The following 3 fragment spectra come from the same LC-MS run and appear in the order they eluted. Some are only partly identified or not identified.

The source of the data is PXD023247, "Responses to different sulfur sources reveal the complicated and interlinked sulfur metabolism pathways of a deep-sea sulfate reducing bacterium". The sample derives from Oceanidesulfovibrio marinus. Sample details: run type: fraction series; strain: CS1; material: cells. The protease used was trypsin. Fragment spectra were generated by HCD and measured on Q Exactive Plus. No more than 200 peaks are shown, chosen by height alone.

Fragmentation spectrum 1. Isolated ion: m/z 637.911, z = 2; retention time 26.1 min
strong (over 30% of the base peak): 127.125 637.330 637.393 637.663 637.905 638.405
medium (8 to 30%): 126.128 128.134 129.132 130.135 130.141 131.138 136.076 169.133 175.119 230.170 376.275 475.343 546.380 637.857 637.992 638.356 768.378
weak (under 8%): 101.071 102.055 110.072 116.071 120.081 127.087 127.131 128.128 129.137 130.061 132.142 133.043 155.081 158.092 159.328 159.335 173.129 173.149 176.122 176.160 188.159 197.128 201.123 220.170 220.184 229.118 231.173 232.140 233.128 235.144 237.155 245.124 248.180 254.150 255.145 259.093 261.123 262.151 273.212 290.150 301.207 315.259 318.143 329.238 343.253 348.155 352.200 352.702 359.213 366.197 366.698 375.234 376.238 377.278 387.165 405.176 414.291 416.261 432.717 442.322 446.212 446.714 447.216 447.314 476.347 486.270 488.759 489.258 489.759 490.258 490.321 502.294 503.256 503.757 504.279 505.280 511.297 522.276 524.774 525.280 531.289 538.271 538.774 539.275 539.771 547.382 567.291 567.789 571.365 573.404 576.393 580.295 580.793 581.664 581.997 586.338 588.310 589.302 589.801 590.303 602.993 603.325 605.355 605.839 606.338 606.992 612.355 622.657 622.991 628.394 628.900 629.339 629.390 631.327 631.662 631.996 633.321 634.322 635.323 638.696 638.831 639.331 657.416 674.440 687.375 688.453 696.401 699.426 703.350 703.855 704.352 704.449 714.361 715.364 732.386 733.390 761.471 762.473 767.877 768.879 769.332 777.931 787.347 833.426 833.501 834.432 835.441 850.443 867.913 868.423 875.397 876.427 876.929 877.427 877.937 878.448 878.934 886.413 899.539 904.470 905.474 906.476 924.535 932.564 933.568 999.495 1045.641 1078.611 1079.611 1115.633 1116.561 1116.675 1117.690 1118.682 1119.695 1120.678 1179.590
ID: [TMT6plex]-IVEQTVK[TMT6plex] (confidence 0.80)
Measured neutral mass: 1273.807 Da
Ion assignments:
| m/z | ion |
|---|---|
| 101.071 | Q immonium |
| 102.055 | E immonium |
| 126.128 | reporter ion |
| 127.125 | reporter ion |
| 127.131 | reporter ion |
| 128.128 | reporter ion |
| 128.134 | reporter ion |
| 129.132 | reporter ion |
| 129.137 | reporter ion |
| 130.135 | reporter ion |
| 130.141 | reporter ion |
| 131.138 | reporter ion |
| 132.142 | reporter ion iso1 |
| 230.170 | tag ion |
| 231.173 | tag ion iso1 |
| 315.259 | a(1) |
| 343.253 | b(1) |
| 376.275 | y(1) |
| 377.278 | y(1) iso1 |
| 442.322 | b(2) |
| 475.343 | y(2) |
| 476.347 | y(2) iso1 |
| 571.365 | b(3) |
| 576.393 | y(3) |
| 629.390 | prec-NH3++ |
| 637.905 | prec++ |
| 638.405 | prec++ iso1 |
| 699.426 | b(4) |
| 704.449 | y(4) |
| 899.539 | b(6) |
| 932.564 | y(6) |
| 933.568 | y(6) iso1 |

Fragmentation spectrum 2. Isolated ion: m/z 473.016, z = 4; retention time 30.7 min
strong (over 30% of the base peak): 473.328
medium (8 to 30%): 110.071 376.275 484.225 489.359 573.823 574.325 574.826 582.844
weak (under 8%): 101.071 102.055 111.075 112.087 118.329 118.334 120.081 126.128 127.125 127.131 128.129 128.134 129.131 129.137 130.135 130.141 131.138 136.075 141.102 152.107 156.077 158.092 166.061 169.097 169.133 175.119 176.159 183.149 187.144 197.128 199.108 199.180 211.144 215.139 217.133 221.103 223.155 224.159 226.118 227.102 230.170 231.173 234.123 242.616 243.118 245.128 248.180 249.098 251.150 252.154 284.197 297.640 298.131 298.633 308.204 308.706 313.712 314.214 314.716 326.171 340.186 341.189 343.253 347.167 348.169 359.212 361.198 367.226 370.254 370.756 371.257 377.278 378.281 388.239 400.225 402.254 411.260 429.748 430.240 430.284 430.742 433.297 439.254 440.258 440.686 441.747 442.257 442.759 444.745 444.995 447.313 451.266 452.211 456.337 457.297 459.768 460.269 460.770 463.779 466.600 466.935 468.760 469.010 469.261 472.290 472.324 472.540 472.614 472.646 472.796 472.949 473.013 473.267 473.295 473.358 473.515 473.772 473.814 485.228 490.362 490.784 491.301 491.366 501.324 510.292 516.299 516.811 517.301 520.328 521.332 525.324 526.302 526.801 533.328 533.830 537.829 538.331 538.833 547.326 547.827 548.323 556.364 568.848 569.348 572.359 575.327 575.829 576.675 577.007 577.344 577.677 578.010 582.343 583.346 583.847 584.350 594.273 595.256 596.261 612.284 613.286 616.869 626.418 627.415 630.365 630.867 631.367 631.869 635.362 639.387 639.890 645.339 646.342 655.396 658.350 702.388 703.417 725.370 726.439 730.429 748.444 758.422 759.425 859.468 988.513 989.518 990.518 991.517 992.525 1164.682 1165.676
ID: LRIGEVAGSPLAIQHGDR (confidence 0.50)
Measured neutral mass: 1888.035 Da
Ion assignments:
| m/z | ion |
|---|---|
| 101.071 | Q immonium |
| 102.055 | E immonium |
| 110.071 | H immonium |
| 111.075 | H immonium iso1 |
| 112.087 | R-NH3 immonium |
| 126.128 | reporter ion |
| 127.125 | reporter ion |
| 127.131 | reporter ion |
| 128.129 | reporter ion |
| 128.134 | reporter ion |
| 129.131 | reporter ion |
| 129.137 | reporter ion |
| 130.135 | reporter ion |
| 130.141 | reporter ion |
| 131.138 | reporter ion |
| 158.092 | y(1)-NH3 |
| 175.119 | y(1) |
| 183.149 | PL-CO internal |
| 211.144 | PL internal |
| 242.616 | y(4)++ |
| 243.118 | y(4)++ iso1 |
| 297.640 | y(5)-H2O++ |
| 298.131 | y(5)-NH3++ |
| 298.633 | y(5)-NH3++ iso1 |
| 347.167 | y(3) |
| 348.169 | y(3) iso1 |
| 442.257 | b(9)++ |
| 442.759 | b(9)++ iso1 |
| 444.745 | y(17)++++ |
| 444.995 | y(17)++++ iso1 |
| 468.760 | prec-NH3++++ |
| 469.010 | prec-NH3++++ iso1 |
| 469.261 | prec-NH3++++ iso2 |
| 473.013 | prec++++ |
| 473.267 | prec++++ iso1 |
| 484.225 | y(4) |
| 485.228 | y(4) iso1 |
| 490.784 | b(10)++ |
| 547.326 | b(11)++ |
| 547.827 | b(11)++ iso1 |
| 548.323 | b(11)++ iso2 |
| 574.325 | b(12)-NH3++ |
| 574.826 | b(12)-NH3++ iso1 |
| 575.327 | b(12)-NH3++ iso2 |
| 575.829 | b(12)-NH3++ iso3 |
| 582.844 | b(12)++ |
| 583.346 | b(12)++ iso1 |
| 583.847 | b(12)++ iso2 |
| 584.350 | b(12)++ iso3 |
| 594.273 | y(5)-H2O |
| 595.256 | y(5)-NH3 |
| 596.261 | y(5)-NH3 iso1 |
| 612.284 | y(5) |
| 613.286 | y(5) iso1 |
| 630.867 | b(13)-NH3++ |
| 631.367 | b(13)-NH3++ iso1 |
| 631.869 | b(13)-NH3++ iso2 |
| 639.387 | b(13)++ |
| 639.890 | b(13)++ iso1 |
| 703.417 | b(14)++ |
| 725.370 | y(6) |
| 989.518 | y(9)-NH3 |
| 1164.682 | b(12) |
| 1165.676 | b(12) iso1 |

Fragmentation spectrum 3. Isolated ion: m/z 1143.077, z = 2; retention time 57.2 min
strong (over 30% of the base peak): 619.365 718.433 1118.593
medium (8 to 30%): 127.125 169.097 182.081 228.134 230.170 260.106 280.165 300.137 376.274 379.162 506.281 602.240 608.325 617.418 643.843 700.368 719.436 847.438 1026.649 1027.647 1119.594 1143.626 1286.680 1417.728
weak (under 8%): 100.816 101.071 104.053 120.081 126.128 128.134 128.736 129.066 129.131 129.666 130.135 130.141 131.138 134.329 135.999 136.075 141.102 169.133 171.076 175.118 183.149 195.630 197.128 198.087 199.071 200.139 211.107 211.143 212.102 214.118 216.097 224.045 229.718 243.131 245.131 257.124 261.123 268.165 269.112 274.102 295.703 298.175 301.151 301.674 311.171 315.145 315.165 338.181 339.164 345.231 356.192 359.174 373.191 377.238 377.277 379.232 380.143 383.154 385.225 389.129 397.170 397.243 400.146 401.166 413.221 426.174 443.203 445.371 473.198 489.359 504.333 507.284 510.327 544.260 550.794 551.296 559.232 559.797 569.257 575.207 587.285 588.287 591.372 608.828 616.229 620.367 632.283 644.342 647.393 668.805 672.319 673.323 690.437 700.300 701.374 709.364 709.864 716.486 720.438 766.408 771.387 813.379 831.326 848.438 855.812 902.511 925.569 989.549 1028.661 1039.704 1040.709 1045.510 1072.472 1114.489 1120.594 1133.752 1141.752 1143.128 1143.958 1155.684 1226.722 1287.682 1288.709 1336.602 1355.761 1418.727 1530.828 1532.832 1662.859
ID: [TMT6plex]-FELVPSSEPAMLMQVQSY (confidence 0.99)
Modified residues: a TMT 6/10/11-plex tag on the N-terminus
Calculated mass: 2284.1322 Da
Measured neutral mass: 2284.139 Da
Ion assignments:
| m/z | ion |
|---|---|
| 101.071 | Q immonium |
| 104.053 | M immonium |
| 120.081 | F immonium |
| 126.128 | reporter ion |
| 127.125 | reporter ion |
| 128.134 | reporter ion |
| 129.131 | reporter ion |
| 130.135 | reporter ion |
| 130.141 | reporter ion |
| 131.138 | reporter ion |
| 136.075 | Y immonium |
| 182.081 | y(1) |
| 230.170 | tag ion |
| 269.112 | y(2) |
| 300.137 | PAM internal |
| 315.165 | VQS internal |
| 356.192 | QVQ internal |
| 359.174 | MQV internal |
| 373.191 | LMQ internal |
| 377.238 | b(1) |
| 379.162 | y(3)-H2O |
| 380.143 | y(3)-NH3 |
| 397.170 | y(3) |
| 397.243 | LVPS internal |
| 401.166 | PSSE internal |
| 413.221 | PAML internal |
| 506.281 | b(2) |
| 507.284 | b(2) iso1 |
| 544.260 | PAMLM internal |
| 569.257 | PSSEPA internal |
| 591.372 | a(3) |
| 619.365 | b(3) |
| 620.367 | b(3) iso1 |
| 672.319 | PAMLMQ internal |
| 673.323 | PAMLMQ internal iso1 |
| 690.437 | a(4) |
| 718.433 | b(4) |
| 719.436 | b(4) iso1 |
| 720.438 | b(4) iso2 |
| 902.511 | b(6) |
| 989.549 | b(7) |
| 1118.593 | b(8) |
| 1119.594 | b(8) iso1 |
| 1120.594 | b(8) iso2 |
| 1286.680 | b(10) |
| 1287.682 | b(10) iso1 |
| 1417.728 | b(11) |
| 1418.727 | b(11) iso1 |